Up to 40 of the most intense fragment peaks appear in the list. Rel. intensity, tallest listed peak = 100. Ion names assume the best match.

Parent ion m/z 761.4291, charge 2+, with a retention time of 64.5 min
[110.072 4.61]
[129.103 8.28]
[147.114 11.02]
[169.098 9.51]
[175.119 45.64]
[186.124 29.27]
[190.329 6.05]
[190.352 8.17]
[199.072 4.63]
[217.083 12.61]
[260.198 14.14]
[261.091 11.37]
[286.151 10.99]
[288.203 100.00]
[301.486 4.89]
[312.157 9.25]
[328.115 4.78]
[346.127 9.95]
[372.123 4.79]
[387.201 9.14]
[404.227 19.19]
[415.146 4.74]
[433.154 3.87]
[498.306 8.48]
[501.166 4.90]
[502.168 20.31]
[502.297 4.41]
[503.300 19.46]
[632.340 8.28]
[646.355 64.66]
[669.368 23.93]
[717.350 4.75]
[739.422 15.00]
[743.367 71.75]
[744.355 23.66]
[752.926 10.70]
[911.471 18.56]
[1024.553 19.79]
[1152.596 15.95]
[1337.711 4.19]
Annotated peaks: 175.119 -> y1 +R, 288.203 -> y2 +L, 739.422 -> y6, 911.471 -> y8 +GD, 1024.553 -> y9 +L, 669.368 -> y11 2+ +K[+57.0215]Q, 498.306 -> b4, 110.072 -> immonium H
Best candidate: AIK[+57.0215]QLGDHVTNLR, 0.75
Observed mass: 1520.844 Da

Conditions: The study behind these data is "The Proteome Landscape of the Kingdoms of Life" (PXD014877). Proteins were cut into peptides with trypsin. Instrument: Q Exactive; fragmentation: HCD.